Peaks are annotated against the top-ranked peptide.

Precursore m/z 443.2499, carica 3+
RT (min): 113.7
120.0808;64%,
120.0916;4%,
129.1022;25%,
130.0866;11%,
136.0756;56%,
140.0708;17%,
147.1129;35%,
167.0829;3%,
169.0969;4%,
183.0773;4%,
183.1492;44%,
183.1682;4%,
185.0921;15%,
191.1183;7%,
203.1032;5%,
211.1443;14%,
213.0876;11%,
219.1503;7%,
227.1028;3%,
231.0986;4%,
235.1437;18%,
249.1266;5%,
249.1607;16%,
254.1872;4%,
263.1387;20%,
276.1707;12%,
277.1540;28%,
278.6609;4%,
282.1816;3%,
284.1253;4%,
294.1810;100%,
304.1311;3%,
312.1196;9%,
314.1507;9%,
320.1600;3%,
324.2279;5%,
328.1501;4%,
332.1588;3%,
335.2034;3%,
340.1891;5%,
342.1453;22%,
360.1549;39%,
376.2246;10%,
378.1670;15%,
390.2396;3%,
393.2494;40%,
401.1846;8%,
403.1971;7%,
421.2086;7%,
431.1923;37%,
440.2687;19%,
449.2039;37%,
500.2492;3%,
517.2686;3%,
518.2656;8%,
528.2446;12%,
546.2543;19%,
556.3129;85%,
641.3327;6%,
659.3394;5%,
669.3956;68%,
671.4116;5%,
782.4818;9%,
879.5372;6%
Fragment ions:
- 120.0808: immonium F
- 129.1022: y1-H2O
- 130.0866: y1-NH3
- 136.0756: immonium Y
- 147.1129: y1
- 169.0969: internal-AP
- 183.1492: internal-PI-CO
- 203.1032: a2
- 211.1443: internal-PI
- 213.0876: b2-H2O
- 231.0986: b2
- 235.1437: internal-YV-CO
- 263.1387: internal-YV
- 276.1707: y2-H2O
- 277.1540: y2-NH3
- 278.6609: y4++
- 282.1816: internal-API
- 294.1810: y2
- 320.1600: internal-TFA
- 324.2279: internal-PIL
- 335.2034: y5++
- 360.1549: b3-H2O
- 376.2246: y3-NH3
- 378.1670: b3
- 390.2396: internal-ILY
- 393.2494: y3
- 421.2086: a4
- 431.1923: b4-H2O
- 440.2687: y7++
- 449.2039: b4
- 528.2446: b5-H2O
- 546.2543: b5
- 556.3129: y4
- 641.3327: b6-H2O
- 659.3394: b6
- 669.3956: y5
- 782.4818: y6
- 879.5372: y7
Best match: ETFAPILYVFK
Certainty: 99%
Modified residues: none | Cleavages seen: 9 of 10 | Organism: Rattus norvegicus

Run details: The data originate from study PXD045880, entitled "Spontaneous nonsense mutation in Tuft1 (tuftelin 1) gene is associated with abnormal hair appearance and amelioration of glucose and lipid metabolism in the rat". The sample was prepared from Rattus norvegicus. The sample: strain: BXH6 recombinant inbred; material: liver; genotype: wild type. Enzyme: trypsin. The spectra come from Orbitrap Exploris 480, and fragmentation was by HCD.